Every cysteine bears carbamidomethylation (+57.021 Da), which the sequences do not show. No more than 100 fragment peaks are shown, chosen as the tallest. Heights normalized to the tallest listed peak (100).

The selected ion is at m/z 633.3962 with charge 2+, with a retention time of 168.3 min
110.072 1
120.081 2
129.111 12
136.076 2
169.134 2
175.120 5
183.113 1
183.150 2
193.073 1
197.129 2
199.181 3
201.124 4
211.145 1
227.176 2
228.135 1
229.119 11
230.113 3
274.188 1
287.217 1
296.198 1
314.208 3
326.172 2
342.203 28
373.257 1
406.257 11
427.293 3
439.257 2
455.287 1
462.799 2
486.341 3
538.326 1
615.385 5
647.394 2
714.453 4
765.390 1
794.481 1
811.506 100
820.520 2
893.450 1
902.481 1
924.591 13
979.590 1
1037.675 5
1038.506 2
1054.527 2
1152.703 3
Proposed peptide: LDILPVEIVVR
Chance of being right: 99%
Mods: none
Molecular formula: C59H104N14O16
Monoisotopic mass: 1264.7755 Da
Error: +1.9 ppm
From protein: Phosphoribosylaminoimidazole-succinocarboxamide synthase (purC, Q2K4S0)
Protein's organism: Rhizobium etli
Assignments: 811.506 [y(7)]; 342.203 [b(3)]; 924.591 [y(8)]; 406.257 [y(7)++]; 229.119 [b(2)]; 615.385 [y(5)]; 175.120 [y(1)]; 1037.675 [y(9)]; 201.124 [a(2)]; 714.453 [y(6)]; 314.208 [a(3)]; 1152.703 [y(10)]; 486.341 [y(4)]; 199.181 [int IL-CO]; 427.293 [a(4)]; 183.150 [int LP-CO]; 462.799 [y(8)++]; 326.172 [int PVE]; 439.257 [int DILP]; 169.134 [int PV-CO]; 227.176 [int IL]; 197.129 [int PV]; 455.287 [b(4)]; 794.481 [y(7)-NH3]; 538.326 [int PVEIV]; 211.145 [int LP]; 274.188 [y(2)]; 373.257 [y(3)]

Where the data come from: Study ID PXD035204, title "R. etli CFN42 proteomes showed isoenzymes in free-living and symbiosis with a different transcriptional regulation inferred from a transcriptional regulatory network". The sample was obtained from Rhizobium etli CFN 42. Sample details: strain: CFN42; material: free-living cells; setting: free-living culture; time: 6 h growth; medium: minimal medium with ammonium chloride and succinate. Digestion of the proteins employed trypsin. Measured on LTQ (HCD).